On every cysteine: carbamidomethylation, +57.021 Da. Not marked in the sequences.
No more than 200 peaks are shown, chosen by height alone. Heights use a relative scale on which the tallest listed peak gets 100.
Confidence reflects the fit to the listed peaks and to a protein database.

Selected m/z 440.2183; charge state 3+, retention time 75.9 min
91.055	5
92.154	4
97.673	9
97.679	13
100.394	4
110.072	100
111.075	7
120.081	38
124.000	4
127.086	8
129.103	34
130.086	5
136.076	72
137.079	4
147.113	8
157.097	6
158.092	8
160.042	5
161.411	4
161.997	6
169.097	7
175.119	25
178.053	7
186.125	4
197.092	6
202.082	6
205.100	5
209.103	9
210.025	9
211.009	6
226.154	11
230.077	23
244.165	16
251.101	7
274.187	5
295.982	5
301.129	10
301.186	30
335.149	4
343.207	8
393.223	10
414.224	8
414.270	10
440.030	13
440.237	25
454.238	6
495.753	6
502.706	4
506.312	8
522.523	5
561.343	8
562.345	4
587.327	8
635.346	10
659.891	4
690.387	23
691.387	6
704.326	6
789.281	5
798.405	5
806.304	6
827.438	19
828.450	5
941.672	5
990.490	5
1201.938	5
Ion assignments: 147.113: y1 +K; 244.165: y2 +P; 301.186: y3 +G; 414.270: y4 +L; 561.343: y5 +F; 690.387: y6 +E; 827.438: y7 +H; 414.224: y7(2+); 495.753: y8(2+) +Y; 129.103: y1-H2O; 130.086: y1-NH3; 226.154: y2-H2O; 197.092: b2-NH3; 186.125: a2; 202.082: internal-ND-CO; 230.077: internal-ND; 301.129: internal-YH; 110.072: Imm-H; 120.081: Imm-F; 136.076: Imm-Y; 111.075: Imm-H+i; 137.079: Imm-Y+i; 562.345: y5+i; 691.387: y6+i
Best candidate: VNDYHEFLGPK (firm)
Matched intensity: 60%; Backbone bonds with an ion: 8 of 10; Protein: Letm1 RBD domain-containing protein (LtaPh_2117900, A0A640KLU7); Position in protein: 292-302; Species: Leishmania tarentolae; Order not fixed by the main ion series: V1-D3

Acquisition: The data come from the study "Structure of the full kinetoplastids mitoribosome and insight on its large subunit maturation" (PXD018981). Organisms in this study: Leishmania tarentolae and Trypanosoma cruzi cruzi. The protease used was trypsin. Recorded with HCD fragmentation (instrument: Q Exactive).